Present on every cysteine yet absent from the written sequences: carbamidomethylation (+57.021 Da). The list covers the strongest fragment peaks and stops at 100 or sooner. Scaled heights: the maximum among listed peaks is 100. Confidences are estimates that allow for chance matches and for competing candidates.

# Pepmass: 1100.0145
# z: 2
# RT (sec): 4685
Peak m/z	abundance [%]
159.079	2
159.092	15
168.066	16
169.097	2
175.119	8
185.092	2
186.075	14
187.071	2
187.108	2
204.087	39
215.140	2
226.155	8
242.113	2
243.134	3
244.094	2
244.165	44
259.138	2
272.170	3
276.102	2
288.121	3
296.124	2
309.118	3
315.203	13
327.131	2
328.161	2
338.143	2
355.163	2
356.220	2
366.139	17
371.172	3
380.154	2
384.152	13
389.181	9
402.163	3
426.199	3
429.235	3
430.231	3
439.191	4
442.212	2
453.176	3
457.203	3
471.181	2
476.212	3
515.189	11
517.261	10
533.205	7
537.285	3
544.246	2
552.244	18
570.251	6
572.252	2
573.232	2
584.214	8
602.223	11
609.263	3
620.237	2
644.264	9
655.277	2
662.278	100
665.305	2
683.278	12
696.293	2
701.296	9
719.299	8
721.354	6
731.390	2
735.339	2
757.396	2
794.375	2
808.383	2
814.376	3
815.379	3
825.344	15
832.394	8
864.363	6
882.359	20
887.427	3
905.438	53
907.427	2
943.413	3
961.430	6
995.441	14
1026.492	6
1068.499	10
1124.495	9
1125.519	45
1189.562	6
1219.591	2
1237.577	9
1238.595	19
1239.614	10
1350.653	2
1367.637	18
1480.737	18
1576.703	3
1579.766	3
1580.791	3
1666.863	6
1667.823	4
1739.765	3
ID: EGASGMSVIEIGYPSGFSADPK (0.98)
Chemical formula: C96H147N23O34S
Precursor mass error: -2.6 ppm
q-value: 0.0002
Peaks accounted for: 159.079 (a2+); 187.071 (b2+); 226.155 (y2-H2O+); 242.113 (int PSG); 244.165 (y2+); 276.102 (int SGM); 327.131 (b4-H2O+); 356.220 (int IEI); 384.152 (b5-H2O+); 389.181 (int PSGF); 402.163 (b5+); 429.235 (int SVIE); 430.231 (y4+); 476.212 (int PSGFS); 515.189 (b6-H2O+); 517.261 (y5+); 533.205 (b6+); 602.223 (b7-H2O+); 620.237 (b7+); 701.296 (b8-H2O+); 719.299 (b8+); 721.354 (y7+); 808.383 (y8+); 814.376 (b9-H2O+); 832.394 (b9+); 887.427 (y9-H2O+); 905.438 (y9+); 943.413 (b10-H2O+); 961.430 (b10+); 1026.492 (y21-H2O++); 1068.499 (y10+); 1125.519 (y11+); 1238.595 (y12+); 1367.637 (y13+); 1480.737 (y14+); 1666.863 (y16+)

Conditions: The sample was prepared from Dreissena polymorpha. The enzyme used for digestion was trypsin. Measured on Q Exactive HF.